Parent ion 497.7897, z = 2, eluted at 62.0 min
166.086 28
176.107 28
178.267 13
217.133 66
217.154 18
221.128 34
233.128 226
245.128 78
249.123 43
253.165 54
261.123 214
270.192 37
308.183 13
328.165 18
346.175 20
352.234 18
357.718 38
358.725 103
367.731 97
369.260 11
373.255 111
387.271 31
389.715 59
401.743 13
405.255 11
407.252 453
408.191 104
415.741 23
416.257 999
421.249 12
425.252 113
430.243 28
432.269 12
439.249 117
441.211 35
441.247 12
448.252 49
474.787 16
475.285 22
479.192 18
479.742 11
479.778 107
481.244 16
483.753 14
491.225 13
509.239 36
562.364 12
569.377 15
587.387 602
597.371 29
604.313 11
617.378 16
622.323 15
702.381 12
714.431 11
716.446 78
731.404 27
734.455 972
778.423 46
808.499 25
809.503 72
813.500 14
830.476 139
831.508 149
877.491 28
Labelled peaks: 217.154 y2 +VV, 373.255 y3 +R, 587.387 y5 +TL, 734.455 y6 +F, 367.731 y6²⁺, 831.508 y7 +P, 416.257 y7²⁺, 261.123 b2 +YP, 408.191 b3 +F, 509.239 b4 +T, 622.323 b5 +L, 778.423 b6 +R, 389.715 b6²⁺, 877.491 b7 +V, 439.249 b7²⁺, 569.377 y5-H2O, 716.446 y6-H2O, 358.725 y6-H2O²⁺, 813.500 y7-H2O, 407.252 y7-H2O²⁺, 491.225 b4-H2O, 604.313 b5-H2O, 430.243 b7-H2O²⁺, 233.128 a2, 481.244 a4, 217.133 int PF-CO, 221.128 int FT-CO, 245.128 int PF, 249.123 int FT, 270.192 int LR, 328.165 int PFT-H2O, 346.175 int PFT, 369.260 int LRV, 714.431 int PFTLRV
Best hit: YPFTLRVV
Estimated confidence: 99%
Next best: none found
PTMs: none | Elemental formula: C49H75N11O11 | Calculated monoisotopic mass: 993.5648 Da | Error: +0.1 ppm | Share of listed intensity explained: 83% | Bond coverage: 7 of 7 | Precursor neutral mass: 993.565 Da

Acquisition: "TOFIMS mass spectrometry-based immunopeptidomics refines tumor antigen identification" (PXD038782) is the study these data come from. Sample source (organism): Homo sapiens. Recorded for this sample: extract: HLA ligand immunoaffinity purification; method: Orbitrap Fusion Lumos DDA. Peptides analyzed as is, no protease digest. Tandem mass spectra were obtained by CID.